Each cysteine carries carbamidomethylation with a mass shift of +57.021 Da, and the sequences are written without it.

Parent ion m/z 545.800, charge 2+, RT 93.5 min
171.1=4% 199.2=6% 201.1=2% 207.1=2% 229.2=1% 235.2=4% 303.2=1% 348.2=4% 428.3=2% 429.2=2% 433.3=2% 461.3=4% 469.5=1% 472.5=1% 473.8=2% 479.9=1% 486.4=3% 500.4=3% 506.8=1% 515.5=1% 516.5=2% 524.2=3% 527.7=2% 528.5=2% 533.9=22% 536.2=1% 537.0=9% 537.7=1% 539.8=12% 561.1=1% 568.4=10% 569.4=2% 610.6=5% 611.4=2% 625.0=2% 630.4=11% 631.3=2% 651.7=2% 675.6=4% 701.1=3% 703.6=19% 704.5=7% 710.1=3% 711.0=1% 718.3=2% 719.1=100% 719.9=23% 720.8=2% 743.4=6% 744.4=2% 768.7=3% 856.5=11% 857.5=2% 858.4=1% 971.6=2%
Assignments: 856.5 (y7), 630.4 (y5), 537.0 (precursor-H2O^2), 743.4 (y6), 235.2 (b2), 348.2 (b3), 461.3 (b4), 207.1 (a2), 857.5 (y7 M+1), 433.3 (a4), 631.3 (y5 M+1), 744.4 (y6 M+1)
Top candidate: YALLPHLYT - low, 55%; something else - low, 45%
Measured neutral mass: 1089.585 Da

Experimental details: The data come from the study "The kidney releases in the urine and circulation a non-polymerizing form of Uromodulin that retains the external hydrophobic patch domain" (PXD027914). The biological material was derived from Homo sapiens. The sample: method: Orbitrap Fusion Lumos, trypsin digest, CID. The protease here was trypsin. Precursors were fragmented using CID. Low-resolution MS/MS; allow 0.5 m/z on fragment masses.